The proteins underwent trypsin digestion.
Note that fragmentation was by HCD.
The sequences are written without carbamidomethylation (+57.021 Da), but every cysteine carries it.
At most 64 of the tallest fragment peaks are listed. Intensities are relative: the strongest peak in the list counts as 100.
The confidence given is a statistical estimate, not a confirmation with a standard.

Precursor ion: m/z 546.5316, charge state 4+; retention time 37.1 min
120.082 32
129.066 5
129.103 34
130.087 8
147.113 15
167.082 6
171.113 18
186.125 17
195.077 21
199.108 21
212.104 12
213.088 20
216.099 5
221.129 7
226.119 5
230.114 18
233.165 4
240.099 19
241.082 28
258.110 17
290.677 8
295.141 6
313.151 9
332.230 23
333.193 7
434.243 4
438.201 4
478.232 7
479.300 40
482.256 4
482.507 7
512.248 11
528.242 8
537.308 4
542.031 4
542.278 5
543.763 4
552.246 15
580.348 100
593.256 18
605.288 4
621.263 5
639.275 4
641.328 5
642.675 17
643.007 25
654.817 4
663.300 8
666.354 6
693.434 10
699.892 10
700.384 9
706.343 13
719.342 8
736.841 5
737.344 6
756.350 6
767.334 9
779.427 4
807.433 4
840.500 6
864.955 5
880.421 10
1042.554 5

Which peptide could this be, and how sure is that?
QEPTNSQIDKSDFITFGKK, 99%

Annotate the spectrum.
120.082,immonium F
129.103,y1-H2O
130.087,y1-NH3
147.113,y1
171.113,int(PT-CO)
186.125,int(GK)
199.108,int(PT)
216.099,int(TN)
230.114,a2
240.099,b2-H2O
241.082,b2-NH3
258.110,b2
290.677,y5 2+
295.141,int(PTN-H2O)
313.151,int(PTN)
332.230,y3
333.193,int(FGK)
434.243,int(TFGK)
438.201,b4-H2O
478.232,int(KSDF)
479.300,y4
482.256,y17 4+
482.507,y17 4+ isotope
528.242,int(PTNSQ)
542.031,p-H2O 4+
542.278,p-NH3 4+
552.246,b5-H2O
580.348,y5
639.275,b6-H2O
641.328,int(PTNSQI)
642.675,y17 3+
643.007,y17 3+ isotope
663.300,b12-H2O 2+
693.434,y6
699.892,y12 2+
736.841,b13-H2O 2+
737.344,b13-H2O 2+ isotope
767.334,b7-H2O
807.433,y14 2+
840.500,y7
880.421,b8-H2O
1042.554,y9